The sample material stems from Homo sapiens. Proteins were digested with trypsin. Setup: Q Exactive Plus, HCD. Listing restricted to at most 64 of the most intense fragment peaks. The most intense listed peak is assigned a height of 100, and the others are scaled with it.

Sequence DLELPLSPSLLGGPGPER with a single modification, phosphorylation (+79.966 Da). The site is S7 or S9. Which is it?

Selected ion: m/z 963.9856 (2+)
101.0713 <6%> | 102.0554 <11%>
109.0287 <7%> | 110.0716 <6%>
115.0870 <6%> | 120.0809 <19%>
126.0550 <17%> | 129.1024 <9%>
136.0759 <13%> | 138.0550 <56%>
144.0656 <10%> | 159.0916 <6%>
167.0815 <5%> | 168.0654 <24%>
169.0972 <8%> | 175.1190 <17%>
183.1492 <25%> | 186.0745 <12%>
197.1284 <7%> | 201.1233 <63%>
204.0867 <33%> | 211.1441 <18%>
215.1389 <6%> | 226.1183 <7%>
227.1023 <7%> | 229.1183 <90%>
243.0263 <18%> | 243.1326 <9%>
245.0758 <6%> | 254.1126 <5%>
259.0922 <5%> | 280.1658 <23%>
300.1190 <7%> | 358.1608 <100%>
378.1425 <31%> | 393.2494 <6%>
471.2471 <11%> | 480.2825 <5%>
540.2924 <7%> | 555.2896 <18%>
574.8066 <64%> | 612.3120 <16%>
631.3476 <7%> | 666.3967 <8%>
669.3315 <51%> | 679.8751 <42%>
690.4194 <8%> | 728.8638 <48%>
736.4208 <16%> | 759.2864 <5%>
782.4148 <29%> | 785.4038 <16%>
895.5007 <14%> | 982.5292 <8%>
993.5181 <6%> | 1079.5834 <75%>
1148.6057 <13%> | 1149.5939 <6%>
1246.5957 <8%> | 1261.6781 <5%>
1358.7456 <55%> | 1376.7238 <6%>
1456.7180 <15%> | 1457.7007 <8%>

Answer: S7 (DLELPLS(ph)PSLLGGPGPER). When tested against y11^2+ at 540.2924, y10 at 982.5292 and y11 at 1079.5834, the placement at S7 holds and the placement at S9 does not.

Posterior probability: 99%
Interpreted peaks: y1 = 175.1190, y5 = 555.2896, y6 = 612.3120, y7 = 669.3315, y8 = 782.4148, y9 = 895.5007, y10 = 982.5292, y11 = 1079.5834, y11^2+ = 540.2924, y14 = 1456.7180, y14^2+ = 728.8638, y15^2+ = 785.4038, b2 = 229.1183, b3 = 358.1608, b4 = 471.2471, y12-H3PO4 = 1148.6057, y12-H3PO4^2+ = 574.8066, y13-H3PO4^2+ = 631.3476, y14-H3PO4 = 1358.7456, y14-H3PO4^2+ = 679.8751, y15-H3PO4^2+ = 736.4208, a2 = 201.1233, LP-CO internal = 183.1492, LP internal = 211.1441, LE-CO internal = 215.1389, PE internal = 227.1023, LE internal = 243.1326, PLS(ph) internal = 378.1425, Imm-E = 102.0554